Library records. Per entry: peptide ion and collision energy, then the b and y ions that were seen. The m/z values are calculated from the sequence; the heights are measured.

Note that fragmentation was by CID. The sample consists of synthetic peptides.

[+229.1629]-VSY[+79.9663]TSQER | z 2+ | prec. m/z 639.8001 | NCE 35
260.130 2 y4^2
304.162 26 y2
329.239 52 b1
416.271 19 b2
432.220 27 y3
475.684 22 y7^2
519.252 20 y4
620.300 35 y5
659.300 10 b3
760.348 28 b4
847.380 28 b5
863.329 15 y6
950.362 87 y7
975.439 37 b6
1104.481 100 b7

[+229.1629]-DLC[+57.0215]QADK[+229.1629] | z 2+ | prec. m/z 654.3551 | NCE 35
345.197 31 b1
376.276 100 y1
458.281 14 b2
491.303 14 y2
562.340 14 y3
618.312 15 b3
690.398 11 y4
746.370 12 b4
817.408 12 b5
850.429 17 y5
932.435 97 b6
963.513 23 y6

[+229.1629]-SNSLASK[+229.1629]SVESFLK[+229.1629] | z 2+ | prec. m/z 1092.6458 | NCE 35
317.202 2 b1
376.276 52 y1
431.245 11 b2
489.360 30 y2
518.277 25 b3
573.848 3 b7^2
617.364 6 b8^2
631.361 34 b4
636.428 22 y3
666.898 6 b9^2
698.434 9 y8^2
702.398 48 b5
723.460 100 y4
731.419 27 b10^2
741.950 20 y9^2
774.935 23 b11^2
777.469 20 y10^2
789.430 16 b6
834.011 48 y11^2
848.470 32 b12^2
852.503 48 y5
877.527 20 y12^2
905.012 48 b13^2
934.548 33 y13^2
951.571 29 y6
1038.603 95 y7
1146.688 47 b7
1233.720 29 b8
1332.789 32 b9
1395.861 24 y8
1461.831 95 b10
1482.893 58 y9
1548.863 21 b11
1553.930 48 y10
1667.014 14 y11
1695.932 26 b12
1754.046 11 y12
1809.016 55 b13
1868.089 10 y13

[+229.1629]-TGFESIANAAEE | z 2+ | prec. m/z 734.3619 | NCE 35
277.103 22 y2
331.218 3 b1
348.140 19 y3
419.177 11 y4
533.220 31 y5
535.308 8 b3
604.257 75 y6
664.350 36 b4
717.341 31 y7
751.382 14 b5
804.373 17 y8
864.466 100 b6
933.416 3 y9
935.504 69 b7
1049.547 42 b8
1120.584 67 b9
1191.621 78 b10
1320.663 3 b11

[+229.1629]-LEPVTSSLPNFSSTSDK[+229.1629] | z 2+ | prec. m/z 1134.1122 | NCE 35
343.254 5 b1
376.276 23 y1
472.297 40 b2
491.303 3 y2
569.350 4 b3
578.335 5 y3
668.418 14 b4
679.382 5 y4
766.414 9 y5
769.466 9 b5
853.446 14 y6
856.498 8 b6
898.467 2 y15^2
943.530 22 b7
1000.515 9 y7
1056.614 48 b8
1114.558 3 y8
1211.611 100 y9
1267.710 5 b10
1324.695 10 y10
1411.727 12 y11
1414.778 6 b11
1498.759 14 y12
1501.810 3 b12
1588.842 2 b13
1599.806 14 y13
1689.890 2 b14
1698.875 1 y14
1795.927 32 y15
1891.949 17 b16
1924.970 4 y16

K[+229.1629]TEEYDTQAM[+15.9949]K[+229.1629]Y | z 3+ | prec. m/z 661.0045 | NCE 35
230.160 16 b2^2
343.691 6 y3^2
379.209 10 y4^2
440.734 3 b5^2
443.239 10 y5^2
459.313 3 b2
493.763 23 y6^2
498.248 35 b6^2
539.339 58 y2
548.772 23 b7^2
551.276 10 y7^2
588.355 13 b3
612.801 100 b8^2
632.808 16 y8^2
648.319 77 b9^2
686.374 61 y3
697.329 3 y9^2
717.398 13 b4
721.837 45 b10^2
757.412 77 y4
880.461 16 b5
885.470 13 y5
986.518 10 y6
995.488 23 b6
1096.536 10 b7
1224.595 3 b8

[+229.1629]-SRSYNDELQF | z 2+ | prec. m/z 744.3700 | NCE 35
294.145 1 y2
419.224 3 b5^2
473.303 2 b2
476.738 55 b6^2
541.259 22 b7^2
560.335 1 b3
597.801 16 b8^2
661.831 100 b9^2
723.399 3 b4
837.442 2 b5
952.469 11 b6
1081.511 7 b7
1194.595 14 b8

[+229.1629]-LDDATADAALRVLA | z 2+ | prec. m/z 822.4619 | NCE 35
343.254 6 b1
458.309 27 y4
571.393 3 y5
573.308 63 b3
642.430 6 y6
644.345 9 b4
671.862 31 b11^2
713.467 100 y7
721.396 20 b12^2
745.393 10 b5
777.938 38 b13^2
828.494 2 y8
899.531 8 y9
931.457 86 b7
1000.579 10 y10
1002.494 9 b8
1071.616 62 y11
1073.531 14 b9
1186.615 29 b10
1301.670 11 y13

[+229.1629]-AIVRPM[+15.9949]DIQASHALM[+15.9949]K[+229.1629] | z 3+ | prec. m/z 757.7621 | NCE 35
376.276 33 y1
514.792 67 b7^2
622.355 67 y9^2
636.395 33 y3
670.882 33 b10^2
707.432 67 y4
782.927 67 b12^2
818.446 100 b13^2
874.988 67 b14^2

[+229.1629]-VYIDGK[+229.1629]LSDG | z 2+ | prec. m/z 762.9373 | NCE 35
329.239 10 b1
460.748 2 y7^2
492.302 10 b2
567.850 11 b6^2
598.822 1 y9^2
605.386 7 b3
624.392 13 b7^2
667.908 10 b8^2
720.413 61 b4
725.421 100 b9^2
748.440 5 y5
777.434 1 b5
805.462 52 y6
920.489 11 y7
1033.573 9 y8
1196.636 19 y9

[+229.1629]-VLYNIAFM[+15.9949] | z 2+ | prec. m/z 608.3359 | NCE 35
313.122 60 y2
329.239 79 b1
384.159 28 y3
442.323 11 b2
497.243 47 y4
611.286 11 y5
719.429 11 b4
774.349 26 y6
832.513 53 b5
887.433 72 y7
903.550 100 b6
1050.619 68 b7

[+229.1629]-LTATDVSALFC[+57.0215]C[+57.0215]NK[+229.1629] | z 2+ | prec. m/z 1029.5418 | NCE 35
343.254 11 b1
376.276 10 y1
444.302 8 b2
490.319 6 y2
515.339 13 b3
616.387 11 b4
650.349 11 y3
731.414 100 b5
772.376 2 y11^2
807.895 1 y12^2
810.380 27 y4
830.482 30 b6
858.418 2 y13^2
917.514 21 b7
957.448 43 y5
988.551 28 b8
1070.532 24 y6
1101.635 30 b9
1141.570 18 y7
1228.602 49 y8
1248.704 13 b10
1327.670 70 y9
1408.734 5 b11
1442.697 16 y10
1543.745 17 y11
1568.765 2 b12
1614.782 12 y12
1682.808 6 b13
1715.829 20 y13

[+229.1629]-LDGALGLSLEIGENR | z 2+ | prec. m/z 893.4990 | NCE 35
289.162 7 y2
343.254 18 b1
415.722 3 y7^2
418.204 3 y3
458.281 80 b2
459.238 13 y8^2
475.226 8 y4
515.303 9 b3
515.780 3 y9^2
544.291 4 y10^2
586.340 42 b4
588.310 49 y5
636.351 2 y12^2
664.862 3 y13^2
699.424 40 b5
717.353 14 y6
722.376 6 y14^2
756.445 27 b6
830.437 15 y7
869.529 43 b7
917.469 17 y8
956.561 18 b8
1030.553 13 y9
1069.646 12 b9
1087.574 53 y10
1198.688 37 b10
1200.658 24 y11
1271.695 9 y12
1311.772 17 b11
1328.717 100 y13
1368.794 4 b12
1443.744 20 y14
1497.836 12 b13
1611.879 15 b14